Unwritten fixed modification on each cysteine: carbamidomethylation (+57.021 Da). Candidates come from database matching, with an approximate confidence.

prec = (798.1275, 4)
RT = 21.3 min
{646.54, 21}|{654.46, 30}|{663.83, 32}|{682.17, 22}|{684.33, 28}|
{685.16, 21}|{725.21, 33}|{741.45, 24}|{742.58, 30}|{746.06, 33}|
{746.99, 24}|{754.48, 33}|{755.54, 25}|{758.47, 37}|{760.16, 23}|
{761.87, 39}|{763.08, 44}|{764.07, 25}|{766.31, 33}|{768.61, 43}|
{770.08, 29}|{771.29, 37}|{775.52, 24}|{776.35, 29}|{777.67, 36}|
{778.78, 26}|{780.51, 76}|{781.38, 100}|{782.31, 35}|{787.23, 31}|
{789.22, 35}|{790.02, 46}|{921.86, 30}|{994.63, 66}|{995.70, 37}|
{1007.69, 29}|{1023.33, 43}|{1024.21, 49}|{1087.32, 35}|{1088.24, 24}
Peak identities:
725.21  y22^3
994.63  y19^2
1023.33  y20^2
1087.32  y22^2
Top hit: APCVSESQSAGAGPANAATQGKEGPYSEPSKR [possible, 60%]

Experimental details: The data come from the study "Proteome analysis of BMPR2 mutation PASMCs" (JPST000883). This sample is of Mus musculus origin. Recorded for this sample: material: pulmonary artery smooth muscle cells; genotype: BMPR2 mutant, PERK conditional knockout; treatment: hypoxia. The enzyme used for digestion was trypsin. Data were collected on Orbitrap Fusion ETD. Fragments were measured at unit resolution, so match them within 0.5 m/z.